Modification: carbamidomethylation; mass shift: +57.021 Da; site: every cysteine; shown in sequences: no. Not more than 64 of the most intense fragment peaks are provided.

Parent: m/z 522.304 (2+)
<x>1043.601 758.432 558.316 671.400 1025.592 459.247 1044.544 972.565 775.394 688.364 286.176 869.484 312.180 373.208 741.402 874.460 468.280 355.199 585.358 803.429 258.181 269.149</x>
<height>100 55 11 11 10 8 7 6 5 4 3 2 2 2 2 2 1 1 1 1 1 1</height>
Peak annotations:
- 1043.60: prec
- 758.43: y6
- 558.32: y4
- 671.40: y5
- 459.25: y3
- 972.57: y7
- 286.18: b2
- 869.48: b7
- 312.18: y2
- 373.21: b3
- 741.40: y6-NH3
- 468.28: b4-H2O
- 355.20: b3-H2O
- 585.36: b5
- 258.18: a2
- 269.15: b2-NH3
Putative IDs: {"AK(hib)SIVFHR": 0.90}
Modified residues: hydroxyisobutyrylation on K2 | Theoretical neutral mass: 1042.5924 Da | Bonds covered: 7 of 7 | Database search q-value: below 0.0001 | Observed mass: 1042.593 Da | Stretches of unproven order: none

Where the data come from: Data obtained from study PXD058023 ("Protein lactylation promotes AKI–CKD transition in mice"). The sample under study is from Mus musculus. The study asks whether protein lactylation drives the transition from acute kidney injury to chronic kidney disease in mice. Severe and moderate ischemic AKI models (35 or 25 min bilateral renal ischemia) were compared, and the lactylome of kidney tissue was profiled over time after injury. Protein digestion was performed with trypsin. Mass spectrometer: timsTOF Pro. These are deconvoluted peaks, so an ion of higher charge, the precursor included, can appear at its 1+ m/z.